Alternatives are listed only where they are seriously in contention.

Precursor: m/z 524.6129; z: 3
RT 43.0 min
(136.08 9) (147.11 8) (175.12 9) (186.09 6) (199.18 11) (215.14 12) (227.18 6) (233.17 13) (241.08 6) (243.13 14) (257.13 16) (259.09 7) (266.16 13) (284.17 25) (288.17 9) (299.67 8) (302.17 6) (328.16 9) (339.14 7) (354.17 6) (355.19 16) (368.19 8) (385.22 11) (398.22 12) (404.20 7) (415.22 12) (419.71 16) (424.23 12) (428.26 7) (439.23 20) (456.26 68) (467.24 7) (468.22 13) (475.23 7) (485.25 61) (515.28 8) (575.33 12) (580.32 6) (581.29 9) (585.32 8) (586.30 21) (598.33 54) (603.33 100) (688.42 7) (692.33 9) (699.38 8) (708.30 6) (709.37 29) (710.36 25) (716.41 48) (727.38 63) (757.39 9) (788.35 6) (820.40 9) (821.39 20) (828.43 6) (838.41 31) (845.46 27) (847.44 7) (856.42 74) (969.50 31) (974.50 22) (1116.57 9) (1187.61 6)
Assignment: KAGQAFLEELSNHK - 0.99
Mods: none
Molecular formula: C69H110N20O22
Calculated mass: 1570.8104 Da
Mass error: +4.1 ppm
Share of listed intensity explained: 82%
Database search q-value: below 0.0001
Source protein: 2',3'-cyclic-nucleotide 3'-phosphodiesterase (LOC113939250, A0A6J2FLJ9)
Protein positions: 203-216
Residues whose order the peaks leave open: K1-Q4
Annotated peaks:
(136.08 9)[unknown] (147.11 8)[y(1)] (175.12 9)[unknown] (186.09 6)[int GQ] (199.18 11)[unknown] (215.14 12)[int LE-CO] (227.18 6)[unknown] (233.17 13)[unknown] (241.08 6)[int EE-H2O] (243.13 14)[int LE] (257.13 16)[int AGQ] (259.09 7)[int EE] (266.16 13)[y(2)-H2O] (284.17 25)[y(2)] (288.17 9)[unknown] (299.67 8)[y(5)++] (302.17 6)[b(6)++] (328.16 9)[int AGQA] (339.14 7)[int SNH] (354.17 6)[unknown] (355.19 16)[y(6)-H2O++] (368.19 8)[b(4)-NH3] (385.22 11)[b(4)] (398.22 12)[y(3)] (404.20 7)[int GQAF] (415.22 12)[unknown] (419.71 16)[y(7)-H2O++] (424.23 12)[unknown] (428.26 7)[a(5)] (439.23 20)[b(5)-NH3] (456.26 68)[b(5)] (467.24 7)[y(4)-H2O] (468.22 13)[y(4)-NH3] (475.23 7)[unknown] (485.25 61)[y(4)] (515.28 8)[unknown] (575.33 12)[a(6)] (580.32 6)[y(5)-H2O] (581.29 9)[unknown] (585.32 8)[b(6)-H2O] (586.30 21)[b(6)-NH3] (598.33 54)[y(5)] (603.33 100)[b(6)] (688.42 7)[a(7)] (692.33 9)[unknown] (699.38 8)[b(7)-NH3] (708.30 6)[unknown] (709.37 29)[y(6)-H2O] (710.36 25)[unknown] (716.41 48)[b(7)] (727.38 63)[y(6)] (757.39 9)[unknown] (788.35 6)[unknown] (820.40 9)[unknown] (821.39 20)[unknown] (828.43 6)[b(8)-NH3] (838.41 31)[y(7)-H2O] (845.46 27)[b(8)] (847.44 7)[unknown] (856.42 74)[y(7)] (969.50 31)[y(8)] (974.50 22)[b(9)] (1116.57 9)[y(9)] (1187.61 6)[y(10)]

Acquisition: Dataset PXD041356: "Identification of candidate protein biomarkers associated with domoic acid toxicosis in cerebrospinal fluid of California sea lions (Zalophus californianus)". Species: Zalophus californianus. Conditions of this sample: material: cerebrospinal fluid; setting: stranded animals in rehabilitation, collected post-mortem. Digestion enzyme: trypsin. Acquired on Orbitrap Fusion Lumos.